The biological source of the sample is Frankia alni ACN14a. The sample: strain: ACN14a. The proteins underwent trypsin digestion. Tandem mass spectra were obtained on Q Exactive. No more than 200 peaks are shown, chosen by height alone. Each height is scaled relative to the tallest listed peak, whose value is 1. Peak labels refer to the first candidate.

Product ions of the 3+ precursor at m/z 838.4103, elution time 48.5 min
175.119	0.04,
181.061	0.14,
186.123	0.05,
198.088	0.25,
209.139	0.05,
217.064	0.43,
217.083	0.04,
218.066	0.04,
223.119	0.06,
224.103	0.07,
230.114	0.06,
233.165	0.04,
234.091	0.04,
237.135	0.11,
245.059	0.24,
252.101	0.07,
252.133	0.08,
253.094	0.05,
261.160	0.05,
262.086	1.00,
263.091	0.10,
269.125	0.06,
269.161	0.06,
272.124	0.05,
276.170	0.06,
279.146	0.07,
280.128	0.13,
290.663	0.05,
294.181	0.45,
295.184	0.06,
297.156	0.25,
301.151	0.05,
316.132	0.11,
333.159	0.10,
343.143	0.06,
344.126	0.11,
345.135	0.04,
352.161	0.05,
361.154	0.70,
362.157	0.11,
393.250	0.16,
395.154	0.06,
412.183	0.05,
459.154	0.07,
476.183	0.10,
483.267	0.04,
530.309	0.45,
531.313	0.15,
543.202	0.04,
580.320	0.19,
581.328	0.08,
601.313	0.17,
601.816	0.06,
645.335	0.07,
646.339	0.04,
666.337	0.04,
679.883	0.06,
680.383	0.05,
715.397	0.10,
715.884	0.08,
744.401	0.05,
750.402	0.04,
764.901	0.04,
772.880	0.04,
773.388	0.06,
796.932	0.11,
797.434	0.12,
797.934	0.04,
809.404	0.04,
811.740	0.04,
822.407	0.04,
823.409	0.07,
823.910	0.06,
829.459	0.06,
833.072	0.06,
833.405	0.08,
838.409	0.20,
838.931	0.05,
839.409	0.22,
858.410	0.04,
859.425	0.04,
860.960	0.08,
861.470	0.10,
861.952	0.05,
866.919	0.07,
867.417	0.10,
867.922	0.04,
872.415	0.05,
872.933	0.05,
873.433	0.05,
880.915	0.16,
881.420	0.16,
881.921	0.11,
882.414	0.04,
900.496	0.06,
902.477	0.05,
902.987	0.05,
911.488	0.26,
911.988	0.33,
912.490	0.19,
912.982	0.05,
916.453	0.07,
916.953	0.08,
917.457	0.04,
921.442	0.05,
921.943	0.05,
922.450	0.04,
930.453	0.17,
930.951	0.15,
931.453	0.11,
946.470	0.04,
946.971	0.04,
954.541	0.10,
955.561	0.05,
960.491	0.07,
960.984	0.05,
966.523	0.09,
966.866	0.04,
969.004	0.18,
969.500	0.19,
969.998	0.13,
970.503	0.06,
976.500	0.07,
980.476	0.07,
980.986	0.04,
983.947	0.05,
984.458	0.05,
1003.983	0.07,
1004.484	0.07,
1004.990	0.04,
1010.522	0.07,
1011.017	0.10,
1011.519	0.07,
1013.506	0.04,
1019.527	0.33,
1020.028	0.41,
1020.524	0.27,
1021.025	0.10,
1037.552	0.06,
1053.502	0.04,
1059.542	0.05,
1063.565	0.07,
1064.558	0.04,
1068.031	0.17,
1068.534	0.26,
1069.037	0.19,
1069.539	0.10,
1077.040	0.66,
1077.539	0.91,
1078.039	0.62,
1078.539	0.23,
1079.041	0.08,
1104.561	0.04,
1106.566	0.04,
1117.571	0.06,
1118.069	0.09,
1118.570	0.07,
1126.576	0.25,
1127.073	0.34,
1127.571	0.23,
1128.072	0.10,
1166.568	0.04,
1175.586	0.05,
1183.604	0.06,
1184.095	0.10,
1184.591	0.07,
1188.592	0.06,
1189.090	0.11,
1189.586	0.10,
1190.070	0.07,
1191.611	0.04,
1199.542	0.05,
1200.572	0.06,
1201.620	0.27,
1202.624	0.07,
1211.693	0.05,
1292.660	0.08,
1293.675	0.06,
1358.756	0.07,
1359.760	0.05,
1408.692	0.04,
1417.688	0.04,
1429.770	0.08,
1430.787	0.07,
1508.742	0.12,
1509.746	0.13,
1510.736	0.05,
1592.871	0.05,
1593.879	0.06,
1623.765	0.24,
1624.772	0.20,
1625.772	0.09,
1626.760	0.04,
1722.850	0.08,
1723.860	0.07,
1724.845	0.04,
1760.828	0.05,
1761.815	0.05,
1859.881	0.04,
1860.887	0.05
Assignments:
* 198.088 = b2-64
* 209.139 = internal HV-28
* 217.083 = internal DT
* 230.114 = internal TQ
* 234.091 = a2
* 237.135 = internal HV
* 245.059 = b2-17
* 253.094 = internal DH
* 262.086 = b2
* 263.091 = b2 isotope
* 276.170 = y2-18
* 294.181 = y2
* 295.184 = y2 isotope
* 297.156 = b3-64
* 333.159 = a3
* 343.143 = b3-18
* 344.126 = b3-17
* 352.161 = internal VDH
* 361.154 = b3
* 362.157 = b3 isotope
* 393.250 = y3
* 412.183 = b4-64
* 459.154 = b4-17
* 476.183 = b4
* 530.309 = y4
* 531.313 = y4 isotope
* 645.335 = y5
* 646.339 = y5 isotope
* 679.883 = y11^2+
* 680.383 = y11^2+ isotope
* 715.397 = y12^2+
* 744.401 = y6
* 796.932 = y13^2+
* 797.434 = y13^2+ isotope
* 797.934 = y13^2+ 2nd isotope
* 838.409 = p^3+
* 860.960 = y14^2+
* 902.477 = y15-18^2+
* 911.488 = y15^2+
* 911.988 = y15^2+ isotope
* 912.490 = y15^2+ 2nd isotope
* 954.541 = y8
* 960.491 = y16-17^2+
* 969.004 = y16^2+
* 969.500 = y16^2+ isotope
* 969.998 = y16^2+ 2nd isotope
* 970.503 = y16^2+ 3rd isotope
* 983.947 = b17-17^2+
* 1010.522 = y17-18^2+
* 1011.017 = y17-17^2+
* 1011.519 = y17-17^2+ isotope
* 1019.527 = y17^2+
* 1020.028 = y17^2+ isotope
* 1020.524 = y17^2+ 2nd isotope
* 1021.025 = y17^2+ 3rd isotope
* 1068.031 = y18-18^2+
* 1068.534 = y18-17^2+
* 1069.037 = y18-17^2+ isotope
* 1069.539 = y18-17^2+ 2nd isotope
* 1077.040 = y18^2+
* 1077.539 = y18^2+ isotope
* 1078.039 = y18^2+ 2nd isotope
* 1078.539 = y18^2+ 3rd isotope
* 1117.571 = y19-18^2+
* 1118.069 = y19-17^2+
* 1118.570 = y19-17^2+ isotope
* 1126.576 = y19^2+
* 1127.073 = y19^2+ isotope
* 1127.571 = y19^2+ 2nd isotope
* 1128.072 = y19^2+ 3rd isotope
* 1183.604 = y20^2+
* 1184.095 = y20^2+ isotope
* 1184.591 = y20^2+ 2nd isotope
* 1211.693 = y10
* 1358.756 = y11
* 1359.760 = y11 isotope
* 1592.871 = y13
* 1593.879 = y13 isotope
Potential peptides:
1. M(ox)NVDTDTQYAFTRPIVDHVFK | near certain, 99%
Formula: C112H169N29O35S
Bonds covered: 17 of 20
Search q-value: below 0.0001
Species: Frankia alni
Measured neutral mass: 2512.209 Da
Stretches of unproven order: T12-R13, P14-I15, F20-K21